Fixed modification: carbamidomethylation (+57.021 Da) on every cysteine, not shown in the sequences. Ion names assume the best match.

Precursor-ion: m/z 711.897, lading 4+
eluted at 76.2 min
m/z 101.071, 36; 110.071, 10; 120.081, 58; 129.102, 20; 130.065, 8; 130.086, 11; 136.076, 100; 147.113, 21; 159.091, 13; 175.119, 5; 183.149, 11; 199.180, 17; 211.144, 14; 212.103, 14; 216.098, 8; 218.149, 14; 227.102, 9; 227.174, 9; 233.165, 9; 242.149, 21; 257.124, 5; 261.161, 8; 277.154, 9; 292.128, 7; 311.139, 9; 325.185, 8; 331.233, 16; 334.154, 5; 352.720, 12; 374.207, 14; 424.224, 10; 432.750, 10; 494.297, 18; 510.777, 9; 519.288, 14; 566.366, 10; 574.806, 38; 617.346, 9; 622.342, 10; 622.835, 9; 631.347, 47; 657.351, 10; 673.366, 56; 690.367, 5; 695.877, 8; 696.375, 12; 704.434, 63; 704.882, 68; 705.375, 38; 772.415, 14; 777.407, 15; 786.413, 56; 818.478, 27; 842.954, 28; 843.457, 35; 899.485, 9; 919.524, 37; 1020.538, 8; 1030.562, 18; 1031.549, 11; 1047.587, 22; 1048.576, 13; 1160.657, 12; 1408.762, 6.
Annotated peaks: 147.113: y1, 218.149: y2, 331.233: y3, 494.297: y4, 704.434: y6, 352.720: y6^2, 818.478: y7, 919.524: y8, 1047.587: y9, 1160.657: y10, 1020.538: b8, 510.777: b8^2, 574.806: b9^2, 631.347: b10^2, 1408.762: b11, 704.882: b11^2, 786.413: b12^2, 842.954: b13^2, 129.102: y1-H2O, 130.086: y1-NH3, 1030.562: y9-NH3, 622.342: b10-H2O^2, 622.835: b10-NH3^2, 695.877: b11-H2O^2, 696.375: b11-NH3^2, 777.407: b12-H2O^2, 183.149: internal PL-CO, 199.180: internal LL-CO, 211.144: internal PL, 212.103: internal NP, 216.098: internal TN, 227.174: internal LL, 233.165: internal LF-CO, 242.149: internal QL, 257.124: internal QQ, 261.161: internal LF, 277.154: internal YL, 292.128: internal YQ, 311.139: internal FY, 325.185: internal NPL, 374.207: internal PLY, 424.224: internal LFY, 101.071: immonium Q, 120.081: immonium F, 136.076: immonium Y, 843.457: b13^2 M+1
Best candidate: RKTLETYQQLFYLLQTNPLYLAK
Estimated confidence: 99%
Calculated mass: 2843.5586 Da
Backbone bonds with an ion: 14 of 22
Source protein: Ras GTPase-activating-like protein IQGAP2 (IQGAP2, Q13576)
Position in protein: 879-901
Organism: Homo sapiens
Observed mass: 2843.559 Da

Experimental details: Sample from Homo sapiens. Sample conditions: material: ejaculated spermatozoa. Digestion protease: trypsin. The spectra were recorded with HCD fragmentation.